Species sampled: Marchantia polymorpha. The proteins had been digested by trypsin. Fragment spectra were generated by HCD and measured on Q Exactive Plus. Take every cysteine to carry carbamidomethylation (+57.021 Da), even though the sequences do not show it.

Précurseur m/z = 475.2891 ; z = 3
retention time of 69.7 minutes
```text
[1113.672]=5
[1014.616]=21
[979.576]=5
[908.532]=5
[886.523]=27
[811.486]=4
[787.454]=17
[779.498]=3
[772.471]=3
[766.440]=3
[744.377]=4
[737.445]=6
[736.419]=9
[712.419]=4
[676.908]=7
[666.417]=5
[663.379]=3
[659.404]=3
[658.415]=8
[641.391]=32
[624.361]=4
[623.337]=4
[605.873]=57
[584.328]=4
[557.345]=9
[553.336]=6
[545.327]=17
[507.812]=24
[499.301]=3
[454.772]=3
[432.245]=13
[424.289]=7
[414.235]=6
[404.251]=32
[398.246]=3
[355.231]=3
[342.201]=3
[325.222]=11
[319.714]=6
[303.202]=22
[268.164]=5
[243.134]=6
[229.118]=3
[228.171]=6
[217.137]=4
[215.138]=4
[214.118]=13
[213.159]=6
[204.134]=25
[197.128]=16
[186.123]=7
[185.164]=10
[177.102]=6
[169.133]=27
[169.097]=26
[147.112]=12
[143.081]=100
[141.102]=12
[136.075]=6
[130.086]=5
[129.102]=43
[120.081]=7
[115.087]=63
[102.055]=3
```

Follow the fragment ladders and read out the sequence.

Precursor record: m/z 475.2891 | charge 3+ | neutral mass 1422.845 Da.

y series read C-terminus first; origin at water plus a proton (19.018):
y1 147.112: +128.094 = K
y2 204.134: +57.022 = G
y3 303.202: +99.068 = V
y4 432.245: +129.043 = E
y5 545.327: +113.082 = L/I
y6 658.415: +113.088 = L/I
y7 787.454: +129.039 = E
y8 886.523: +99.069 = V
y9 1014.616: +128.093 = K
From: last y ion; to: whole peptide (MH+); difference: 409.24 = an open gap

b series from the N-terminal end, starting value H+ (1.007):
b2 143.081: +142.074 = possibly A + A
b3 214.118: +71.037 = A
b ion 766.440: +552.322 = an open gap

Between the cleavages of b 214.118 and y 1014.616, by the precursor mass: 196.13 = a gap (could be P + V, in either order)

These steps get as far as <gap 142.074>A<gap 196.13>KVELLEVGK, leaving the gaps open. Any L could be I.

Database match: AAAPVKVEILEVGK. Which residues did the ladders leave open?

- AA: calculated 142.074, observed 142.074
- PV: calculated 196.121, observed 196.13
The peptide's calculated mass is 1422.845 Da.

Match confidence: confident, 99%
Assigned peaks:
- 102.06: immonium E
- 115.09: a2
- 129.10: y1-H2O
- 130.09: y1-NH3
- 141.10: AP-CO internal
- 143.08: b2
- 147.11: y1
- 169.10: AP internal
- 169.13: PV-CO internal
- 186.12: a3
- 197.13: PV internal
- 204.13: y2
- 214.12: b3
- 215.14: EI-CO internal
- 228.17: VK internal
- 229.12: VE internal
- 243.13: EI internal
- 268.16: APV internal
- 303.20: y3
- 325.22: PVK internal
- 342.20: VEI internal
- 404.25: y11^3+
- 414.24: y4-H2O
- 424.29: PVKV internal
- 432.25: y4
- 499.30: y9-NH3^2+
- 507.81: y9^2+
- 545.33: y5
- 553.34: PVKVE internal
- 557.35: y10^2+
- 605.87: y11^2+
- 641.39: y12^2+
- 658.42: y6
- 666.42: PVKVEI internal
- 676.91: y13^2+
- 766.44: b8
- 787.45: y7
- 886.52: y8
- 1014.62: y9